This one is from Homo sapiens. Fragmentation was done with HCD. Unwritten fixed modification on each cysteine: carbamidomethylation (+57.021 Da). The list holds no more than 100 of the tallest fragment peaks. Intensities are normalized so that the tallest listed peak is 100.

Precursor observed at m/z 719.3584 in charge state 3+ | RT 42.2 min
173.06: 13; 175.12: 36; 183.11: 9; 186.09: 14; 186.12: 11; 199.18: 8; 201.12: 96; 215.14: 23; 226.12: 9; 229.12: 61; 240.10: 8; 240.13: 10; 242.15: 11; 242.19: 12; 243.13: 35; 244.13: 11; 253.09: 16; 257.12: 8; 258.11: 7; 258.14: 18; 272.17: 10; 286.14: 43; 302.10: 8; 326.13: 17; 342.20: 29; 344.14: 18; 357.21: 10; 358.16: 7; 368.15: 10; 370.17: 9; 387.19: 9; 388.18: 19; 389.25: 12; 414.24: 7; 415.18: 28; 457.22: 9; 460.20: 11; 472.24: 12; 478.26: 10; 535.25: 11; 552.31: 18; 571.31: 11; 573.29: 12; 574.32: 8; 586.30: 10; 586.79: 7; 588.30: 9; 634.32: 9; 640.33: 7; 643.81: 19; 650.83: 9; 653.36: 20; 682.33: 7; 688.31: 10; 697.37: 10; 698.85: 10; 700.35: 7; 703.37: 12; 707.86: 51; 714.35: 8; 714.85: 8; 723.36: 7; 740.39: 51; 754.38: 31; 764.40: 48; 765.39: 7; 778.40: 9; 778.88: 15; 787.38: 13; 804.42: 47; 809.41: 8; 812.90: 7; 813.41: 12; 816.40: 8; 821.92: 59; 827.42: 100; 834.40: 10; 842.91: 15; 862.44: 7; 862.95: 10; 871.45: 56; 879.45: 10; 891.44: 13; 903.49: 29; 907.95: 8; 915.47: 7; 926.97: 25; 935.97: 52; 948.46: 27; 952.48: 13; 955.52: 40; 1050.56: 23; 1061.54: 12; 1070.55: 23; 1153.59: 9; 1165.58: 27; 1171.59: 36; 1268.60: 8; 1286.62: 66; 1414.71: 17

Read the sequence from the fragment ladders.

The neutral mass is 2155.053 Da for the 3+ precursor at m/z 719.3584.

y series | from C-terminus | start H2O + H+ (19.018):
y1 175.12: +156.10 = R
y3 389.25: +214.13 = a gap that fits L/I + T (order open)
y4 552.31: +163.06 = Y
y5 653.36: +101.05 = T
y6 740.39: +87.03 = S
y7 827.42: +87.03 = S
y8 955.52: +128.10 = K
y9 1070.55: +115.03 = D
y10 1171.59: +101.04 = T
y11 1286.62: +115.03 = D
y12 1414.71: +128.09 = K
Gap from the last y ion to MH+: 741.35 = residues not identified by this step

The b-ion series, read from the N-terminus, with a start of 1.007 (one proton):
b2 173.06: +172.05 = a gap that fits D + G (order open)
b3 286.14: +113.08 = L/I
b4 415.18: +129.04 = E

The complement of y 1414.71 lies 327.18 from b 415.18: residues not identified by this step

These singly charged ions give only part of the sequence: [172.05 Da]LE[327.18 Da]KDTDKSSTY[214.13 Da]R. Leu and Ile weigh the same, so both are written L.

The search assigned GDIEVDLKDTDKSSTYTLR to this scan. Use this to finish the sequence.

The gap of 172.05 is GD, calculated 172.048.
The gap of 327.18 is VDL, calculated 327.179.
The gap of 214.13 is TL, calculated 214.132.
The whole peptide comes to 2155.064 Da, against 2155.053 measured.

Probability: 0.99
Peak labels: y1 (175.12); y3 (389.25); y4 (552.31); y5 (653.36); y6 (740.39); y7 (827.42); y8 (955.52); y8 2+ (478.26); y9 (1070.55); y10 (1171.59); y10 2+ (586.30); y11 (1286.62); y11 2+ (643.81); y12 (1414.71); y12 2+ (707.86); y13 2+ (764.40); y14 2+ (821.92); y15 2+ (871.45); y16 2+ (935.97); b2 (173.06); b3 (286.14); b4 (415.18); y3-H2O 2+ (186.12); y6-NH3 (723.36); y7-H2O (809.41); y11-H2O (1268.60); y12-H2O 2+ (698.85); y14-NH3 2+ (813.41); y15-H2O 2+ (862.44); y16-H2O 2+ (926.97); a3 (258.14); a4 (387.19); int DI-CO (201.12); int TL (215.14); int DI (229.12); int LK (242.19); int IE (243.13); int KD (244.13); int EVD-H2O (326.13); int IEV (342.20); int EVD (344.14); int DLK (357.21); int DIE (358.16); int KDTD (460.20); int DLKD (472.24); y15-H2O 2+ isotope (862.95)